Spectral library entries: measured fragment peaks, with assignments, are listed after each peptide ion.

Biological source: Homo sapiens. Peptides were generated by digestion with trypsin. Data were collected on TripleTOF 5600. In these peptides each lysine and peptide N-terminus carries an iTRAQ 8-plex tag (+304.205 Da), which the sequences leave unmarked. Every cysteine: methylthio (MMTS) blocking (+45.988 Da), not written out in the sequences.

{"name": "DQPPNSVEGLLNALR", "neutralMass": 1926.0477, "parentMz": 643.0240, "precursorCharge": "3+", "mass": [143.108, 158.095, 175.120, 187.067, 201.180, 219.194, 229.127, 288.205, 299.135, 300.156, 305.210, 368.192, 378.177, 420.237, 437.265, 450.252, 451.322, 468.252, 473.284, 520.302, 548.299, 586.380, 607.289, 645.347, 699.467, 710.416, 750.437, 756.477, 856.447, 867.499, 867.561, 868.481, 885.513, 886.536, 907.479, 943.511, 984.556, 1053.629, 1071.578, 1072.519, 1196.655], "int": [107, 89, 160, 90, 196, 89, 125, 89, 124, 89, 107, 89, 178, 910, 89, 124, 239, 71, 304, 143, 999, 197, 108, 107, 89, 53, 53, 535, 109, 53, 36, 53, 485, 196, 36, 36, 41, 36, 56, 18, 36], "assignment": ["", "y1-NH3", "y1", "", "", "", "", "y2", "int(PNS)", "int(EGL)", "", "", "", "b1", "", "", "", "", "y4", "a2", "b2", "", "", "b3", "", "", "", "y7", "b5", "y8-H2O", "", "y8-NH3", "y8", "", "", "", "", "", "", "", ""]}
How sure: 0.99